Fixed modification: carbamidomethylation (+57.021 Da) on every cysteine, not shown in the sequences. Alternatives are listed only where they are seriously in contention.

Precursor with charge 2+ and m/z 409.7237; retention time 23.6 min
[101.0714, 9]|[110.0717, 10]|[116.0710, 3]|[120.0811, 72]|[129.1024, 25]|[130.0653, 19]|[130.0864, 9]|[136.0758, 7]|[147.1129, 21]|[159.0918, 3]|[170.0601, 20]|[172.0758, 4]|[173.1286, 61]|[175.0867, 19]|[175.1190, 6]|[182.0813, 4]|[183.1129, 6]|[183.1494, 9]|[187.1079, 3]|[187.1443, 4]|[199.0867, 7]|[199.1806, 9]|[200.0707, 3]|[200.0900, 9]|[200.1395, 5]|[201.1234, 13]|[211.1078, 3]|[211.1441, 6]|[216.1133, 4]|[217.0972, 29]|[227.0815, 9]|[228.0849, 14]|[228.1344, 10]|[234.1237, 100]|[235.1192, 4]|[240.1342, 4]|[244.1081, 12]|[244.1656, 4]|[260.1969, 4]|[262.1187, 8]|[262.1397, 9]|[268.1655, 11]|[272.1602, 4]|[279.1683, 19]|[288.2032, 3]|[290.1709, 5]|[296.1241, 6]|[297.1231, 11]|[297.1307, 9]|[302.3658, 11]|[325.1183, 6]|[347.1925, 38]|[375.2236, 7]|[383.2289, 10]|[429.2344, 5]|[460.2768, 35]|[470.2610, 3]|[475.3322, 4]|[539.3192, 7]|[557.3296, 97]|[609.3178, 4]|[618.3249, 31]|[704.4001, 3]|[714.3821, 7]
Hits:
1) TVGWLDK [probable, 95%]
Elemental formula: C38H59N9O11
Theoretical neutral mass: 817.4334 Da
Share of listed intensity explained: 21%
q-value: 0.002
Observed mass: 817.433 Da
Fragment annotation:
147.11 → y1
262.14 → y2
375.22 → y3
618.32 → y5
201.12 → b2
129.10 → y1-H2O
130.09 → y1-NH3
183.11 → b2-H2O
240.13 → b3-H2O
173.13 → a2
159.09 → imm W

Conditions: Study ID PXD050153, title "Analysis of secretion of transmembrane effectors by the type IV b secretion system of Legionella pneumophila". This one is from Legionella pneumophila. Proteins were cut into peptides with trypsin. Fragmentation was carried out by HCD, with Q Exactive as the instrument.